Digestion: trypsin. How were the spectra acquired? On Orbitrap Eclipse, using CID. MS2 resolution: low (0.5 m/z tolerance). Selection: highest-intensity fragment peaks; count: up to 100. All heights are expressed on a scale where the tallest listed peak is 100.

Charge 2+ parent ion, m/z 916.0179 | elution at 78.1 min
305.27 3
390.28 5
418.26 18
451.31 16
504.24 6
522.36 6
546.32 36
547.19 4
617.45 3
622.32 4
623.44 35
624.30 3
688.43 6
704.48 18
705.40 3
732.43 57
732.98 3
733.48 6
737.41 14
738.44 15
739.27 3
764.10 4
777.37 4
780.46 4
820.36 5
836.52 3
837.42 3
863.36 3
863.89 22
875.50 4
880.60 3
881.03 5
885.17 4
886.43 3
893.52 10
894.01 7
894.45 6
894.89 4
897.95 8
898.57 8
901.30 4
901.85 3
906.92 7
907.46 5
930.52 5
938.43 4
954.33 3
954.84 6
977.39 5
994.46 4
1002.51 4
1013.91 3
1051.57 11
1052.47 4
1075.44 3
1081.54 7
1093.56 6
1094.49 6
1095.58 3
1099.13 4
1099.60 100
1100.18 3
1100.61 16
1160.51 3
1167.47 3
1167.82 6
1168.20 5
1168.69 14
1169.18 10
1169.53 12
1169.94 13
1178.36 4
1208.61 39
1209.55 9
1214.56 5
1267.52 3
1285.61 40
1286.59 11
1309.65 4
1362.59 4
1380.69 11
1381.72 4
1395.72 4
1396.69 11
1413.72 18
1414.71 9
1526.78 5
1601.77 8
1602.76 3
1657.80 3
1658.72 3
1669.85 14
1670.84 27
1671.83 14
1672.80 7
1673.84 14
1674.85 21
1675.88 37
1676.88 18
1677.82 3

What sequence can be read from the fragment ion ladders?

With a charge of 2+, the precursor at m/z 916.0179 amounts to 1830.021 Da as a neutral molecule.

The y-ion series, read from the C-terminus, with a start of 19.018 (water plus a proton):
y1 451.31: +432.29 = K(+304.21)
y2 522.36: +71.05 = A
y3 623.44: +101.08 = T
y4 738.44: +115.00 = D
y6 1002.51: +264.07 = a gap that fits T + Y (order open)
y7 1099.60: +97.09 = P
y8 1285.61: +186.01 = W
y9 1413.72: +128.11 = Q
Delta (MH+ - last y): 417.31 = L/I with the terminal +304.21

Reading from the N-terminal end, the b series starts at a proton (1.007):
b1 418.26: +417.25 = L/I with the terminal +304.21
b2 546.32: +128.06 = Q
b3 732.43: +186.11 = W
b5 930.52: +198.09 = a gap that fits P + T, or V + V (order open)
b6 1093.56: +163.04 = Y
b7 1208.61: +115.05 = D
b8 1309.65: +101.04 = T
b9 1380.69: +71.04 = A
Between the last b ion and the whole peptide (MH+ - H2O): 432.33 = K(+304.21)

Given the precursor mass, the b ion at 930.52 and the y ion at 1002.51 break bonds that are 100.99 apart: T

We match the spectrum to (+304.21)-LQWPTYDTAK(+304.21), calculated mass 1830.017 Da. Telling L from I takes more than these masses.

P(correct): 99%
Labelled peaks: 1099.60: y7 | 732.43: b3 | 1285.61: y8 | 1208.61: b7 | 546.32: b2 | 623.44: y3 | 704.48: a3 | 1413.72: y9 | 418.26: b1 | 451.31: y1 | 738.44: y4 | 1396.69: y9-NH3 | 1286.59: y8 M+1 | 1380.69: b9 | 1414.71: y9 M+1 | 1209.55: b7 M+1 | 1081.54: y7-H2O | 522.36: y2 | 1093.56: b6 | 504.24: y2-H2O | 930.52: b5 | 390.28: a1 | 1309.65: b8 | 1381.72: b9 M+1 | 547.19: b2 M+1 | 1002.51: y6 | 1395.72: y9-H2O | 739.27: y4 M+1 | 624.30: y3 M+1